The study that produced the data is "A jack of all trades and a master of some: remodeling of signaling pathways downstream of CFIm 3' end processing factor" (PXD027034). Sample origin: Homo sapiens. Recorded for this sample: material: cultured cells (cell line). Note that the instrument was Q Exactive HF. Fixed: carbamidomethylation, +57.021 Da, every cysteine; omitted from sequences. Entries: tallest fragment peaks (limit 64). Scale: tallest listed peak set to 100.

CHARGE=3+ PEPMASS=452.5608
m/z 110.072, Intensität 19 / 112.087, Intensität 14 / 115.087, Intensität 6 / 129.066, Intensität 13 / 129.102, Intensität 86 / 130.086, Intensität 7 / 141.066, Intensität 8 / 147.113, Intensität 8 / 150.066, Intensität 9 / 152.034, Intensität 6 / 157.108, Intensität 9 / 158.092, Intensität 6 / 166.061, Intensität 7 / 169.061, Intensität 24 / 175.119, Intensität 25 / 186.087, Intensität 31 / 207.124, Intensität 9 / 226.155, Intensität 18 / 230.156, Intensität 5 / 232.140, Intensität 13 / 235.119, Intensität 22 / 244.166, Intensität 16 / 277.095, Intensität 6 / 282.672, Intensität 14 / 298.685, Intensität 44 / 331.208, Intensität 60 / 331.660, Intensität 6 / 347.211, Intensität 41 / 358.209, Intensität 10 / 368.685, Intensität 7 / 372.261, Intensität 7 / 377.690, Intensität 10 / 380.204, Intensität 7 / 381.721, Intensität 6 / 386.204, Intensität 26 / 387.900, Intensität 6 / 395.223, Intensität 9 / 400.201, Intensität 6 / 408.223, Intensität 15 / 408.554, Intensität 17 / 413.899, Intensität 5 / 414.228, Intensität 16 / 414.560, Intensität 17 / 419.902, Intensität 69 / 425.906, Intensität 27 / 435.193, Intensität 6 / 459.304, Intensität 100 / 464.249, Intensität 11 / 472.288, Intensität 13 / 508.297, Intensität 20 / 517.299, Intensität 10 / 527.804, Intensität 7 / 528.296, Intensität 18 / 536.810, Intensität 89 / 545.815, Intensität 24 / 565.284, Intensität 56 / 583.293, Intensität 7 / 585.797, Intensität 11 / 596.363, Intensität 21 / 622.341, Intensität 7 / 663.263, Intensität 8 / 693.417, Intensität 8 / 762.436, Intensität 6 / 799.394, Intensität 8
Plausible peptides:
- GQGPRS[Phospho]PHKVGR: near certain
Modifications: phosphorylation on S6
Theoretical neutral mass: 1354.6619 Da
Intensity explained: 61%
Source protein: Nucleolar protein 9 (NOP9, Q86U38)
Species: Homo sapiens
Peak annotations: Imm-H = 110.072, Imm-R-NH3 = 112.087, y1-H2O+ = 157.108, a2+ = 158.092, b2-NH3+ = 169.061, y1+ = 175.119, b2+ = 186.087, int. PH-CO = 207.124, y4++ = 230.156, y2+ = 232.140, int. PH = 235.119, y5++ = 298.685, y3+ = 331.208, y6++ = 347.211, y7-H3PO4++ = 381.721, b8-H3PO4++ = 400.201, precursor-H3PO4+++ = 419.902, y4+ = 459.304, b9-H3PO4++ = 464.249, y9-H3PO4++ = 508.297, y10-H3PO4++ = 536.810, b6-H3PO4+ = 565.284, y10++ = 585.797, y5+ = 596.363, b6+ = 663.263, y6+ = 693.417, y7-H3PO4+ = 762.436, b8-H3PO4+ = 799.394